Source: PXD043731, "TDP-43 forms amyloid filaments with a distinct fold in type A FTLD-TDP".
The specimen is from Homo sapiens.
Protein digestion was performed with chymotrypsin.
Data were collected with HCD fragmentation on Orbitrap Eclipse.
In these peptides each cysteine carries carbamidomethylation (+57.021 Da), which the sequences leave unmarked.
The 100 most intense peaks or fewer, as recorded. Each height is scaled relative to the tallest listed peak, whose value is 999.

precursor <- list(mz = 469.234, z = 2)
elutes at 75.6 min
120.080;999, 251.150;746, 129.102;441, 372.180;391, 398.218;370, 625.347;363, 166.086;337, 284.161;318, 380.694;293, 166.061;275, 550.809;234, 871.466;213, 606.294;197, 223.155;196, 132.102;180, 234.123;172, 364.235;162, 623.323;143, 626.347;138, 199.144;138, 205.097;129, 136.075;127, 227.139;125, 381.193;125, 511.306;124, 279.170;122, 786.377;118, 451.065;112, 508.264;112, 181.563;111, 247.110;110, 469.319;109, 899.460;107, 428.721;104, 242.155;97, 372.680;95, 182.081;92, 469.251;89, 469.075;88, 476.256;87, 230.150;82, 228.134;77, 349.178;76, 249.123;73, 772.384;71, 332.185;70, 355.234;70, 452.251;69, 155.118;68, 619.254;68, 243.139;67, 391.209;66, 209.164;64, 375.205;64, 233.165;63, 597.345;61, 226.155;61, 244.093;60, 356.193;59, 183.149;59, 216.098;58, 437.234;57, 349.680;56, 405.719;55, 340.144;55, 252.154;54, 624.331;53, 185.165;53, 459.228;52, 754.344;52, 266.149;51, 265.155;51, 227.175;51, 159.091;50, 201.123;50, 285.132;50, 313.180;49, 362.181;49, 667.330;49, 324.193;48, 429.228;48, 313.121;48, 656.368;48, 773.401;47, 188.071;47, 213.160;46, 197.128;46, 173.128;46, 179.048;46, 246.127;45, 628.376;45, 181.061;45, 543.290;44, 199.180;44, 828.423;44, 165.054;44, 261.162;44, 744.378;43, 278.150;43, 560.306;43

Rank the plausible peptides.
1. IHFINM(ox)F	95%

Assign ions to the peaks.
  120.080 immonium F
  166.086 y1
  223.155 a2
  249.123 y2-CH4SO
  251.150 b2
  252.154 b2 isotope
  313.121 y2
  313.180 b5 2+
  375.205 int. FIN
  398.218 b3
  437.234 precursor-CH4SO 2+
  511.306 b4
  623.323 y5-CH4SO
  624.331 y5-CH4SO isotope
  625.347 b5
  626.347 b5 isotope
  772.384 b6